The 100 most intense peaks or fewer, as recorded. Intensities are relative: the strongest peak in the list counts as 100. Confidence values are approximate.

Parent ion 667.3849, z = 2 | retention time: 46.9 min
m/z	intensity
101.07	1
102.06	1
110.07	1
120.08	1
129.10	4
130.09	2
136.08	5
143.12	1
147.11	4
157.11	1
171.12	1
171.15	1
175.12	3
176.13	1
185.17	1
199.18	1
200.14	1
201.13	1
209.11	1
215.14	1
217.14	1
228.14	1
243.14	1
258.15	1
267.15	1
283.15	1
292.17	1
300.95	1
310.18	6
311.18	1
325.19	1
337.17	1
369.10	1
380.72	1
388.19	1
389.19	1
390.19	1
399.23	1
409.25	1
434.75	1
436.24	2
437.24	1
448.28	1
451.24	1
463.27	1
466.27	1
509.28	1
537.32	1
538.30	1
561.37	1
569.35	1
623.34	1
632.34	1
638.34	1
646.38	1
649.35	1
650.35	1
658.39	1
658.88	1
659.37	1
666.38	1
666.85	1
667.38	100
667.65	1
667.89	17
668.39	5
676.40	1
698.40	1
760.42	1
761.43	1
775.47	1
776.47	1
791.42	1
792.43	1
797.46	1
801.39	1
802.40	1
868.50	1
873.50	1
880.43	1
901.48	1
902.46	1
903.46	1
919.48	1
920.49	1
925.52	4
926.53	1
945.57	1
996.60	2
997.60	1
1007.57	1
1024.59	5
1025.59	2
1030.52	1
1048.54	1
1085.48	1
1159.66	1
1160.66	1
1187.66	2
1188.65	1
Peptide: RGIIEEVAGVYK 0.99
Mods: none
Molecular formula: C60H100N16O18
Neutral mass: 1332.755 Da
Residues whose order the peaks leave open: R1-E5
Interpreted peaks: imm. E 102.06; y1-H2O 129.10; y1-NH3 130.09; imm. Y 136.08; y1 147.11; int. VAG 228.14; y2-H2O 292.17; y2 310.18; y2 iso1 311.18; b7 2+ 399.23; y3 409.25; b8 2+ 434.75; b9 2+ 463.27; y4 466.27; b5 569.35; parent-H2O 2+ 658.39; parent-NH3 2+ 658.88; b6 698.40; b7 797.46; b8 868.50; b9 925.52; b9 iso1 926.53; a10 996.60; a10 iso1 997.60; b10-NH3 1007.57; b10 1024.59; b10 iso1 1025.59; y11-H2O 1159.66; y11-H2O iso1 1160.66; b11 1187.66; b11 iso1 1188.65

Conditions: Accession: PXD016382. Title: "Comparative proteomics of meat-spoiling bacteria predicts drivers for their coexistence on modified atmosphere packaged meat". The sample: material: bacterial cells; medium: meat simulation medium; time: exponential growth phase. Proteins were digested with trypsin. Note that the data were acquired on Q Exactive HF-X with HCD fragmentation.